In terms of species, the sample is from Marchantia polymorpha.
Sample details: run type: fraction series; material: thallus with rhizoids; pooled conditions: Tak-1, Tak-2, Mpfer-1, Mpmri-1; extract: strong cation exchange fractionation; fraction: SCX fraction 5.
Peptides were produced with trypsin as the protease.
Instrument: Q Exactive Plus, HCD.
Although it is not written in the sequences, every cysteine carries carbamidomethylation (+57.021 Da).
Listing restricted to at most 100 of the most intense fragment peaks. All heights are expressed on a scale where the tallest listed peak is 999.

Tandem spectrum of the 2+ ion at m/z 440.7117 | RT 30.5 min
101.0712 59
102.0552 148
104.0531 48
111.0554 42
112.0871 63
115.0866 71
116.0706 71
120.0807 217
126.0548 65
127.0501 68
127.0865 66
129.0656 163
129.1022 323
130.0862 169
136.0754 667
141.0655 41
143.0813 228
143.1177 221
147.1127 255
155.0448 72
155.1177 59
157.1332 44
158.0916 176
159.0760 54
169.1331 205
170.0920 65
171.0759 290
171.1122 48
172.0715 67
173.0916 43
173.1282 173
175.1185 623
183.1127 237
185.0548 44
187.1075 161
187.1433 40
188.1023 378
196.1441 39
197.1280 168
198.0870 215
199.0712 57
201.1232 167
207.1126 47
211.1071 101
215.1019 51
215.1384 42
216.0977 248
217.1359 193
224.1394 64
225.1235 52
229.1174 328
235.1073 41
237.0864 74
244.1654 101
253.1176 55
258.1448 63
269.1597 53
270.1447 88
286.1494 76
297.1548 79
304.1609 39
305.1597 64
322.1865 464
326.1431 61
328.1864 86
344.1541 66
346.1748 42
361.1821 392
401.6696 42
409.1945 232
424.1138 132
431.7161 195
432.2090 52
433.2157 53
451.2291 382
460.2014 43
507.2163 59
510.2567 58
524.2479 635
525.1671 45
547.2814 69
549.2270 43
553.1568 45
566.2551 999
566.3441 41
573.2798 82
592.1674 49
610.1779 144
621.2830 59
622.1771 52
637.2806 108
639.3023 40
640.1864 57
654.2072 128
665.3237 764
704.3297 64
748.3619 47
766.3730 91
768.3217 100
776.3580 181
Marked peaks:
imm(E)	102.0552
imm(R-NH3)	112.0871
imm(F)	120.0807
y1-NH3	158.0916
y1	175.1185
a2	188.1023
b2-H2O	198.0870
b2-NH3	199.0712
b2	216.0977
b3-H2O	297.1548
y2-NH3	305.1597
y2	322.1865
y3-H2O	433.2157
y3	451.2291
y4-NH3	549.2270
y4	566.2551
y5	665.3237
y6-H2O	748.3619
y6	766.3730
Call: NTVDEFR (confidence 0.99)
PTMs: none
Molecular formula: C37H57N11O14
Precursor mass error: +0.2 ppm
Neutral mass: 879.409 Da
Order not fixed by the main ion series: none